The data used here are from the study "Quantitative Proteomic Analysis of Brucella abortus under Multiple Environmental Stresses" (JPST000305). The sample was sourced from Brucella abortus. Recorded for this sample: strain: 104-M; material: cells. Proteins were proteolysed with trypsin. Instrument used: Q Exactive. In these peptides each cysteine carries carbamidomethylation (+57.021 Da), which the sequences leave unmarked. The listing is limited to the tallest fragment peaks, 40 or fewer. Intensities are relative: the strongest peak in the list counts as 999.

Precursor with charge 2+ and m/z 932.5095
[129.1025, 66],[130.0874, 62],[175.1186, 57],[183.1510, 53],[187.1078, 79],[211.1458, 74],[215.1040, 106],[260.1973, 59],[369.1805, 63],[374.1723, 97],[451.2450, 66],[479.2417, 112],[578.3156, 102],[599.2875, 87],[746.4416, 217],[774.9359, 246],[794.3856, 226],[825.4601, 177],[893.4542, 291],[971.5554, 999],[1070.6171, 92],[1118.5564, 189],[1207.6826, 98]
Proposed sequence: DVTPLMHVPQPFEILK
How sure: 90%
Elemental formula: C87H138N20O23S
Theoretical neutral mass: 1862.9964 Da
Precursor mass error: +4.3 ppm
Share of listed intensity explained: 92%
Protein's organism: Brucella abortus
Neutral mass: 1863.004 Da
Residues whose order the peaks leave open: D1-V2, P4-M6, P9-Q10, P11-I14, L15-K16
Ion assignments:
| m/z | ion |
|---|---|
| 129.1025 | y1-H2O |
| 130.0874 | y1-NH3 |
| 183.1510 | internal PL-CO |
| 187.1078 | a2 |
| 211.1458 | internal PL |
| 215.1040 | b2 |
| 260.1973 | y2 |
| 374.1723 | internal PFE |
| 479.2417 | internal PLMH |
| 578.3156 | internal PLMHV |
| 746.4416 | y6 |
| 774.9359 | y13++ |
| 794.3856 | b7 |
| 825.4601 | y14++ |
| 893.4542 | b8 |
| 971.5554 | y8 |
| 1070.6171 | y9 |
| 1118.5564 | b10 |
| 1207.6826 | y10 |